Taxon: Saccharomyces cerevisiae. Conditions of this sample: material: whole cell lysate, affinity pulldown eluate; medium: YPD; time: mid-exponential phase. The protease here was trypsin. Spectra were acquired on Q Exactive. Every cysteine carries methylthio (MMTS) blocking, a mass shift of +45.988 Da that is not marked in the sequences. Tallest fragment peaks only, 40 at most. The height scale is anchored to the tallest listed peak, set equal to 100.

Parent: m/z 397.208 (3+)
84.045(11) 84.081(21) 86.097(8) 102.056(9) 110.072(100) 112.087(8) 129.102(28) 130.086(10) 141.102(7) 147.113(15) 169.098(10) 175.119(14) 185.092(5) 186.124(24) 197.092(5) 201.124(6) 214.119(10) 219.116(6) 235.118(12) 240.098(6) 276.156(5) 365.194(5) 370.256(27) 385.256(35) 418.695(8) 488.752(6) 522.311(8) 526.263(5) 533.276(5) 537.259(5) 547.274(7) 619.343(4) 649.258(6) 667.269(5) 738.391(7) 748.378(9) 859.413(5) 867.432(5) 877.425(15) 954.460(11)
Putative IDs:
#1 VNVEENKTEK (secure)
Calculated monoisotopic mass: 1188.5986 Da
Matched intensity: 37%
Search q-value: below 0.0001
Neutral mass: 1188.602 Da
Marked peaks: 84.045 [imm(E-18)], 84.081 [imm(K-17)], 102.056 [imm(E)], 129.102 [y1-18], 130.086 [y1-17], 147.113 [y1], 186.124 [a2], 197.092 [b2-17], 214.119 [b2], 276.156 [y2], 488.752 [y8^2], 537.259 [y9-17^2], 619.343 [y5], 748.378 [y6], 859.413 [y7-18], 877.425 [y7]